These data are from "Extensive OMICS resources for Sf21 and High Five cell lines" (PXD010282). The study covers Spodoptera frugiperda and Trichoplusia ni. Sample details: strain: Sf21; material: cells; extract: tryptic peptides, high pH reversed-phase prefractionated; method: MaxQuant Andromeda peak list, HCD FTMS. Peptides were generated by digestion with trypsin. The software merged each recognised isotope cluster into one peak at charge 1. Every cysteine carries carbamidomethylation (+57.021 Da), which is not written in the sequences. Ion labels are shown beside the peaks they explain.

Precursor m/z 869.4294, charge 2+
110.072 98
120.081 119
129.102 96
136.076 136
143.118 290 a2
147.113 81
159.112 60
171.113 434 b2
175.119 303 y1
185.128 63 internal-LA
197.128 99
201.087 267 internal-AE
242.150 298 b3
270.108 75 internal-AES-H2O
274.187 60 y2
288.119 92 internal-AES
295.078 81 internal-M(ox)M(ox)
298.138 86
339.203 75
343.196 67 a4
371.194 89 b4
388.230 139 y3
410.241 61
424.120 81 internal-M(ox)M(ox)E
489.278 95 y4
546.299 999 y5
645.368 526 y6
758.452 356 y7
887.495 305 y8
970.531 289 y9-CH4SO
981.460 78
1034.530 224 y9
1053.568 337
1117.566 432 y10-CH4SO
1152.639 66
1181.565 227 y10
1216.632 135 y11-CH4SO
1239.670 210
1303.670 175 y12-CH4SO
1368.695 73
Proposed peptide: GLAESVM(ox)M(ox)ELVGTNVR, firm
Elemental formula: C71H124N20O26S2 | Mass error: +0.3 ppm | Matched intensity: 78% | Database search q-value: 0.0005 | Precursor neutral mass: 1736.844 Da | Residues whose order the peaks leave open: G1-L2, S5-V6